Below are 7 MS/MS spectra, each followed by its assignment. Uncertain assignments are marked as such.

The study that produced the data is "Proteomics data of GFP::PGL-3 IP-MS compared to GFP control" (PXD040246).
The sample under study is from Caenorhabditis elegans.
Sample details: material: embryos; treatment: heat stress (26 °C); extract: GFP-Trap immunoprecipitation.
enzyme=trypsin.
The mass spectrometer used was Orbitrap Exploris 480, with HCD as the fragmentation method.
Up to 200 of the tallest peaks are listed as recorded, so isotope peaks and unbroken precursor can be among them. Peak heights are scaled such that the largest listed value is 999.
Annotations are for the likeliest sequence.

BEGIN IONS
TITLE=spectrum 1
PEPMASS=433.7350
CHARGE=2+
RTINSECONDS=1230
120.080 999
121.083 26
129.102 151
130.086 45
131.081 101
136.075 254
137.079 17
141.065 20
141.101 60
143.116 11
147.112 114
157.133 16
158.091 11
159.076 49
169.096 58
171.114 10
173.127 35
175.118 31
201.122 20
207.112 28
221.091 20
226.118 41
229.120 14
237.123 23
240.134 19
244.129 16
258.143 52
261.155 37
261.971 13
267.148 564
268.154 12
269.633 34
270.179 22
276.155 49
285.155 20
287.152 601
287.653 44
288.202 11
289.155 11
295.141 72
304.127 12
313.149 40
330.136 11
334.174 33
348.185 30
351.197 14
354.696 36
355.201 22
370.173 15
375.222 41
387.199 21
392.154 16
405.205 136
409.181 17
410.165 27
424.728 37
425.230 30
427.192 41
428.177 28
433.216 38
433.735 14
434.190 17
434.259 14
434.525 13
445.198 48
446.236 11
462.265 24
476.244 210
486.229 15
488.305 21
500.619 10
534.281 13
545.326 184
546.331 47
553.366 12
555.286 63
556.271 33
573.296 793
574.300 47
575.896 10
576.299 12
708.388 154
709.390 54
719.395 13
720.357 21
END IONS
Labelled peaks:
147.112 y1 +K
276.155 y2 +E
375.222 y3 +V
488.305 y4 +L
545.326 y5 +G
708.388 y6 +Y
354.696 y6^2+
159.076 b2 +GT
720.357 b7
129.102 y1-18
130.086 y1-17
258.143 y2-18
141.065 b2-18
304.127 b3-18
573.296 b6-18
131.081 a2
424.728 p-18^2+
433.735 p^2+
270.179 internal GLV
334.174 internal YGL
136.075 imm. Y
137.079 imm. Y isotope
425.230 p-18^2+ isotope
546.331 y5 isotope
574.300 b6-18 isotope
709.390 y6 isotope
Plausible peptides:
- GTYGLVEK - 95%
Theoretical neutral mass: 865.4545 Da; Precursor mass error: +1.1 ppm; Explained intensity: 38%; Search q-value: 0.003

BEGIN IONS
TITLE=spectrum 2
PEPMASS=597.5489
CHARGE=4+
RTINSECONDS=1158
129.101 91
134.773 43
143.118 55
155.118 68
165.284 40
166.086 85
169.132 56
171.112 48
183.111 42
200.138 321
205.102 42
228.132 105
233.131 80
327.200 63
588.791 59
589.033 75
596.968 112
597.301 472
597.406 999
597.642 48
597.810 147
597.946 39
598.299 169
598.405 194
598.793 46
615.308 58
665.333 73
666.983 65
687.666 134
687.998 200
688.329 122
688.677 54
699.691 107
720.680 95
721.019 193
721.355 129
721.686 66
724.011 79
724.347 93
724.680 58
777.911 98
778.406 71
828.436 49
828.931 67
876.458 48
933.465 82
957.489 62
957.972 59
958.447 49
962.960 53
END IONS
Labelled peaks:
665.333 y11^2+
777.911 y13^2+ +PK
828.436 y14^2+ +T
957.489 y16^2+ +EE
687.666 y17^3+ +M[Oxidation]
720.680 y18^3+ +V
228.132 b2 +NL
327.200 b3 +V
129.101 y1-18
200.138 a2
687.998 y17^3+ isotope
688.329 y17^3+ 2nd isotope
721.019 y18^3+ isotope
721.355 y18^3+ 2nd isotope
721.686 y18^3+ 3rd isotope
778.406 y13^2+ isotope
828.931 y14^2+ isotope
Plausible peptides:
- NLVM[Oxidation]EETPKTPEQEKEQNVK - 80%
- another sequence or form - 20%

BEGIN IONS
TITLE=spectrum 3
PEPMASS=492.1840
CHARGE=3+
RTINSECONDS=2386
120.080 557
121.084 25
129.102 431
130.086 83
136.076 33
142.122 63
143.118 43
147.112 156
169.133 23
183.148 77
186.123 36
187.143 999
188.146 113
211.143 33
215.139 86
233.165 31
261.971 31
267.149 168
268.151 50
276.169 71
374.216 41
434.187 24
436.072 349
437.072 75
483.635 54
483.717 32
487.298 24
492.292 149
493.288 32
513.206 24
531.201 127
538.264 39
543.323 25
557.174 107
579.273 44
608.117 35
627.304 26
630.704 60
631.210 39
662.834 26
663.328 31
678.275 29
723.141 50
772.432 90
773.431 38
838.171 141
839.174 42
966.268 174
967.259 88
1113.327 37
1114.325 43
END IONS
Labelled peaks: none made
Plausible peptides: no reliable match

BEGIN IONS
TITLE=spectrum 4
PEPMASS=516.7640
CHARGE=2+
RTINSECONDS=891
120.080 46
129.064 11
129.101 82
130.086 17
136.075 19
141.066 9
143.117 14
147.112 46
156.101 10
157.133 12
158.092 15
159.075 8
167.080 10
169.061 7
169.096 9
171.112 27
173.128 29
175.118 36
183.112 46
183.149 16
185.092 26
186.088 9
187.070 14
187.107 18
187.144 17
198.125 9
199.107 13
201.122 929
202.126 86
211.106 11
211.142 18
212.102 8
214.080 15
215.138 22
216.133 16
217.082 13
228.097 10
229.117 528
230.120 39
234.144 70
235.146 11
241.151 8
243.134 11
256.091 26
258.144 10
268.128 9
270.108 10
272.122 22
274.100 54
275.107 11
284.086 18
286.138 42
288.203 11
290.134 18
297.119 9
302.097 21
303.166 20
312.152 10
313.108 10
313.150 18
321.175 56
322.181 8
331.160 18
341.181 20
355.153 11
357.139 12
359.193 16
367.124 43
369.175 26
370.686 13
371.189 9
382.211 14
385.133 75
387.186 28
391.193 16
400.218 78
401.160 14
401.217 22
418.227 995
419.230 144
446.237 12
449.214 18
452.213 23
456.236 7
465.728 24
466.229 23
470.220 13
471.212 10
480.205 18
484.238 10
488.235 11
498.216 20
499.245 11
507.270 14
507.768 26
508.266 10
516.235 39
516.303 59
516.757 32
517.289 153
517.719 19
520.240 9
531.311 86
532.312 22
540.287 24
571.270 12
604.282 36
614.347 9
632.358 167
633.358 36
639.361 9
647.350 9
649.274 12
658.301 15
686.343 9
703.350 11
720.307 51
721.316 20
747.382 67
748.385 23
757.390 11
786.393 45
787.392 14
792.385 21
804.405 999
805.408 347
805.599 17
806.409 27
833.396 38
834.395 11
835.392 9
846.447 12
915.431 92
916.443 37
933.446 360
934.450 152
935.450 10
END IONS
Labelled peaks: none made
Plausible peptides: no confident match

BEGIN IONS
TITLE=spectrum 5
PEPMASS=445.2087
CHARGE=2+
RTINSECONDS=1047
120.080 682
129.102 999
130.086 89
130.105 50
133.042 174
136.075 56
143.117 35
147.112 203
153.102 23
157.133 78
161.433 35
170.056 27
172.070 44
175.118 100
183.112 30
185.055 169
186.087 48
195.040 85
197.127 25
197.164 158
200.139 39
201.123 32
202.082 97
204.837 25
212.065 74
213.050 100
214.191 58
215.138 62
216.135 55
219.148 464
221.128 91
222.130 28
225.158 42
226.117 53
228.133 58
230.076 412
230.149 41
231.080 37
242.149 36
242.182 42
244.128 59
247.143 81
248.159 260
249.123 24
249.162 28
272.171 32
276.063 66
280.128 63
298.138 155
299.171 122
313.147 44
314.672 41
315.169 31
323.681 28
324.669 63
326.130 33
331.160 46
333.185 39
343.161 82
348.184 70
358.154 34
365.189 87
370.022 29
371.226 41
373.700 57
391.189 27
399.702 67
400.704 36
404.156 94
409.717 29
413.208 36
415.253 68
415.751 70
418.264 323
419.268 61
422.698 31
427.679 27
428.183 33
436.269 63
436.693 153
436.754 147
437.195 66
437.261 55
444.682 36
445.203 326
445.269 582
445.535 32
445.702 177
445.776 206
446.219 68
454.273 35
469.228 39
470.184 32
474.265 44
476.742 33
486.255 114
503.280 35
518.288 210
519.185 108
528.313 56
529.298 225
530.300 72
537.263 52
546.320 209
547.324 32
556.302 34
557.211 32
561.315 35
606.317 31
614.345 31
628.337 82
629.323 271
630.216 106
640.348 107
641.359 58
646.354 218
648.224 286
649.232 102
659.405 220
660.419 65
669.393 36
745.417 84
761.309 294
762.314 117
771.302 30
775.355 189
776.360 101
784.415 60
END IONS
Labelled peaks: none made
Plausible peptides: no reliable match

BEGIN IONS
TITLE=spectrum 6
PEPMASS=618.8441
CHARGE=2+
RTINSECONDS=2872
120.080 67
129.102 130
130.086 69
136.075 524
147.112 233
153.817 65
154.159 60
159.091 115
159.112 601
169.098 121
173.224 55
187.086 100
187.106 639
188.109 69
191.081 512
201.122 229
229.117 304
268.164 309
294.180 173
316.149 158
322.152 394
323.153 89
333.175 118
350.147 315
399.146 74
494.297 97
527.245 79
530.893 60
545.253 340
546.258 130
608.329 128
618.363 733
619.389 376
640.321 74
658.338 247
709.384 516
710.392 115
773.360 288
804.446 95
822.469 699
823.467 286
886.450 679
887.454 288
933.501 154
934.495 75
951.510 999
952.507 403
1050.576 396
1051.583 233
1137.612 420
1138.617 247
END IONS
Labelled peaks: none made
Plausible peptides: not identified

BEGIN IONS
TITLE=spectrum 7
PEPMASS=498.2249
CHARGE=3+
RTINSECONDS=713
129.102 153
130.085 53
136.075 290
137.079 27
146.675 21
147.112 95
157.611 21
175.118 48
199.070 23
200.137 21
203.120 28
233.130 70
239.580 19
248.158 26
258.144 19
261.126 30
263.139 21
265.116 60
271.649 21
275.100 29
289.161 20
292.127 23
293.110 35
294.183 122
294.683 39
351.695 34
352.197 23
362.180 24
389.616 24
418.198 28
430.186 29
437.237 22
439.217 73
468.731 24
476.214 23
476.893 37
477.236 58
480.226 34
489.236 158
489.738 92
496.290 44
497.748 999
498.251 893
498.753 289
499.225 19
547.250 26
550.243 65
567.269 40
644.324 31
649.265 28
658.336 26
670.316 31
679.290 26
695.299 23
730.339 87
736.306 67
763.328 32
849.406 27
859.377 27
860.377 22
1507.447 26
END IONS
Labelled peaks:
147.112 y1 +K
439.217 y3 +YE
567.269 y4 +Q
730.339 y5 +Y
859.377 y6 +E
430.186 y6^2+
200.137 b2 +AK
476.214 b4 +EM[Oxidation]
547.250 b5 +A
763.328 b7 +SE
129.102 y1-18
130.085 y1-17
258.144 y2-18
550.243 y4-17
476.893 p-64^3+
136.075 imm. Y
137.079 imm. Y isotope
860.377 y6 isotope
Plausible peptides:
- AKEM[Oxidation]ASEYQYEK - 99%
Theoretical neutral mass: 1491.6552 Da; Precursor mass error: -1.5 ppm; Explained intensity: 23%; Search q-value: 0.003